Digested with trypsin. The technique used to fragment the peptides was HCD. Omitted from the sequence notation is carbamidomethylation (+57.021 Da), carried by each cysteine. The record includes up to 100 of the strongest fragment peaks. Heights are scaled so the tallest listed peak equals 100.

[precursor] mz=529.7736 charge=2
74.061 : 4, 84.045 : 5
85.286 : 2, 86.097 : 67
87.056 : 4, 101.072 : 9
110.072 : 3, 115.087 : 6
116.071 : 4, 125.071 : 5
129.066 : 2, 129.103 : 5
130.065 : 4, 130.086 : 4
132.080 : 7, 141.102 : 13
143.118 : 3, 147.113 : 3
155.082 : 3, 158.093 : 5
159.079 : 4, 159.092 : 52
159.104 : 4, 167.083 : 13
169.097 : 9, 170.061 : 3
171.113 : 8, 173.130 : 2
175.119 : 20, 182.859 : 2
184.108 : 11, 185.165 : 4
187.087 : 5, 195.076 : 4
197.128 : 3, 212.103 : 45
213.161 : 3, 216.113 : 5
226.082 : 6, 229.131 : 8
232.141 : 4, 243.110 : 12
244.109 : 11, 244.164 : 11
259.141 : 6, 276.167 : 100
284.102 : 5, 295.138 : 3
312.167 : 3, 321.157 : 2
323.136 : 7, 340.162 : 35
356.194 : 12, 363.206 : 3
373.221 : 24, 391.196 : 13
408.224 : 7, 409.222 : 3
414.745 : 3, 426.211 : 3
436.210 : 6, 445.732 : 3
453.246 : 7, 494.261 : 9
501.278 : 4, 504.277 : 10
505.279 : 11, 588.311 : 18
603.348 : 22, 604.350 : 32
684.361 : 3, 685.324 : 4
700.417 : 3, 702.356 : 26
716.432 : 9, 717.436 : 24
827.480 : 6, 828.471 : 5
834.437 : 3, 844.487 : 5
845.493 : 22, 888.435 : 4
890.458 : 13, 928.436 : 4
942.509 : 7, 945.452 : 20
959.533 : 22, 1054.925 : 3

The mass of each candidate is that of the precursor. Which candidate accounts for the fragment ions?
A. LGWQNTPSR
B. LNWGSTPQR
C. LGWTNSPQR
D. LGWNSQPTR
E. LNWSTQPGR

Select D (LGWNSQPTR). b and y ions that find a matching peak: 5 for A, 4 for B, 5 for C, 9 for D and 4 for E.

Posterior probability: 99%
Peak assignments: y1 +R = 175.119, y2 +T = 276.167, y3 +P = 373.221, y4 +Q = 501.278, y5 +S = 588.311, y6 +N = 702.356, y7 +W = 888.435, y8 +G = 945.452, b2 +LG = 171.113, y1-17 = 158.093, y2-17 = 259.141, y3-17 = 356.194, y6-17 = 685.324, y7-17^2 = 436.210, y8-17 = 928.436, a2 = 143.118, int. GW-28 = 216.113, int. GW = 244.109, immonium T = 74.061, immonium Q-17 = 84.045, immonium L/I = 86.097, immonium N = 87.056, immonium Q = 101.072, immonium W = 159.092